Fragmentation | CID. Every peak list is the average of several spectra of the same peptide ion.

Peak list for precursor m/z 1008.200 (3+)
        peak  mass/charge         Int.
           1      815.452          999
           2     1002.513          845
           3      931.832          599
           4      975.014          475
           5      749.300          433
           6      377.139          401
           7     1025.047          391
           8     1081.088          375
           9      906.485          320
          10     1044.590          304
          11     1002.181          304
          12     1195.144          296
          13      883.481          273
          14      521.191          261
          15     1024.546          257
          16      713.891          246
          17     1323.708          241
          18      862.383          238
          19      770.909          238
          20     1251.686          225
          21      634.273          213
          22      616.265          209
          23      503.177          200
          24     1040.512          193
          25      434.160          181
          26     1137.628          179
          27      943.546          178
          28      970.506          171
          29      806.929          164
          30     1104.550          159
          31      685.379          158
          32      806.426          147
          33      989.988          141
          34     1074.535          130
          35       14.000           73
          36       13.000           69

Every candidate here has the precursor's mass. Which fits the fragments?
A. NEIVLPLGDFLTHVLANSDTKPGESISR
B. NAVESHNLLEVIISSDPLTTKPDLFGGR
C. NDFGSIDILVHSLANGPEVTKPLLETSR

Answer: C
Matched b and y ions: 2 for A, 0 for B and 25 for C.

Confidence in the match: near certain, 98%
Explained peaks:
377.139  b3
434.160  b4
503.177  b5-H2O
521.191  b5
616.265  b6-H2O
634.273  b6
685.379  y12^2
713.891  y13^2
749.300  b7
770.909  y14^2
806.426  y15^2
806.929  y15^2+i
815.452  y7
862.383  b8
906.485  y17^2
931.832  y26^3
943.546  y8
975.014  y18^2
989.988  b19^2
1002.181  prec-H2O^3
1002.513  prec-NH3^3
1024.546  y19^2
1025.047  y19^2+i
1040.512  b20^2
1044.590  y9
1074.535  b10
1081.088  y20^2
1104.550  b21^2
1137.628  y21^2
1195.144  y22^2
1251.686  y23^2
1323.708  y25^2